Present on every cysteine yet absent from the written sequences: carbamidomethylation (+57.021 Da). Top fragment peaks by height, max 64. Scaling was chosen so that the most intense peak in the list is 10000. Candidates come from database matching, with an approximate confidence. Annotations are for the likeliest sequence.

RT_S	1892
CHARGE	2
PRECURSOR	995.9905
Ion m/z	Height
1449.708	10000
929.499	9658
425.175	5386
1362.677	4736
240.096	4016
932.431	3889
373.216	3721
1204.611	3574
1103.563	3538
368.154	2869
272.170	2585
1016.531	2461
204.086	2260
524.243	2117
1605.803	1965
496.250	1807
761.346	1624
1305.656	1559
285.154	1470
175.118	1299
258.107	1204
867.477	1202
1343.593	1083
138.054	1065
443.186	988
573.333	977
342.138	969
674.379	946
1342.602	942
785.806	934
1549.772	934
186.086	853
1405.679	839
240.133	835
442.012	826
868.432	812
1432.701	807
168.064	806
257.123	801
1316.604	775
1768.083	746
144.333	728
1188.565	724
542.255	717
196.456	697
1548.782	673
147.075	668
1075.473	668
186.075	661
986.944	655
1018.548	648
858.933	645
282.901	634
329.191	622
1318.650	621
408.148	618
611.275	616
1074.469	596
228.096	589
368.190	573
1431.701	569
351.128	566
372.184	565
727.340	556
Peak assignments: {"y1+": 175.118, "QG internal": 186.086, "b2-H2O+": 240.096, "QQ internal": 257.123, "b2+": 258.107, "y2+": 272.170, "QGV internal": 285.154, "b3-H2O+": 368.154, "QGVS internal": 372.184, "y3+": 373.216, "b4-H2O+": 425.175, "b4+": 443.186, "b5-H2O+": 524.243, "b5+": 542.255, "y5+": 573.333, "b6-H2O+": 611.275, "y6+": 674.379, "y9+": 929.499, "y10+": 1016.531, "y11+": 1103.563, "y12+": 1204.611, "y13+": 1305.656, "y14+": 1362.677, "y15-H2O+": 1431.701, "y15-H2O+ M+1": 1432.701, "y15+": 1449.708, "y16+": 1548.782, "y16+ M+1": 1549.772, "y17+": 1605.803}
Interpretation: EQQGVSGTTSSPGTTTVTPR (very high, 99%)
Chemical formula: C80H135N25O34
Monoisotopic mass: 1989.9603 Da
Error: +3.1 ppm
Cleavages seen: 15 of 19
Taxon: Sparus aurata
Measured neutral mass: 1989.966 Da

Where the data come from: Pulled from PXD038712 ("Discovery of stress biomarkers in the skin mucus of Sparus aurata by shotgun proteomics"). Organism of origin: Sparus aurata. The sample: material: skin mucus; treatment: hypoxia. Digested with trypsin. The experiment used Q Exactive as its mass spectrometer.